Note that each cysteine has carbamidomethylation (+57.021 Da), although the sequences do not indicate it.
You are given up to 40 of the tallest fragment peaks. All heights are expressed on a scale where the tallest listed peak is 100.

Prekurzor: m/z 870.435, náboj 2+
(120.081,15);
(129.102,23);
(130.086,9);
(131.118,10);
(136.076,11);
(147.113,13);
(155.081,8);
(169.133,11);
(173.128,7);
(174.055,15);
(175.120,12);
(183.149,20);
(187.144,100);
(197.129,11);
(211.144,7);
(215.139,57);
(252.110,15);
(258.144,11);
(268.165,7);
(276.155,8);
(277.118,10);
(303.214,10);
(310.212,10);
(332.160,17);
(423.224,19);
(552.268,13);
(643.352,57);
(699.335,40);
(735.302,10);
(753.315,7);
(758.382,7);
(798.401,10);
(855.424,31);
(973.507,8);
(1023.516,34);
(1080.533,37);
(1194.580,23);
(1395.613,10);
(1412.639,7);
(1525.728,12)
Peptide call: TILW(diox)NGPAGVFEFEK
Posterior probability: 0.90
Modified residues: dioxidation on W4 | Calculated mass: 1738.8566 Da | Bond coverage: 12 of 14 | Neutral mass: 1738.855 Da
Annotated peaks:
y1 147.113
y2 276.155
y3 423.224
y4 552.268
y5 699.335
y6 798.401
y7 855.424
y9 1023.516
y10 1080.533
y11 1194.580
y12 1412.639
y13 1525.728
b2 215.139
y1-H2O 129.102
y1-NH3 130.086
y2-H2O 258.144
y12-NH3 1395.613
b2-H2O 197.129
b3-H2O 310.212
a2 187.144
internal GP 155.081
internal FE 277.118
internal LW(diox) 332.160
Imm-F 120.081

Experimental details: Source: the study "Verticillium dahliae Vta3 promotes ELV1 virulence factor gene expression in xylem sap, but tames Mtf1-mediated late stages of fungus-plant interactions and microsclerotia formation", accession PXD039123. Derived from Verticillium dahliae JR2. Sample conditions: strain: JR2; material: mycelium; medium: potato dextrose medium; time: 5 days growth; extract: GFP-Trap pull-down eluate. Cleavage enzyme: trypsin. Acquisition instrument: Q Exactive HF. The peak lists were processed by MaxQuant, which moves fragments of known charge to their 1+ m/z.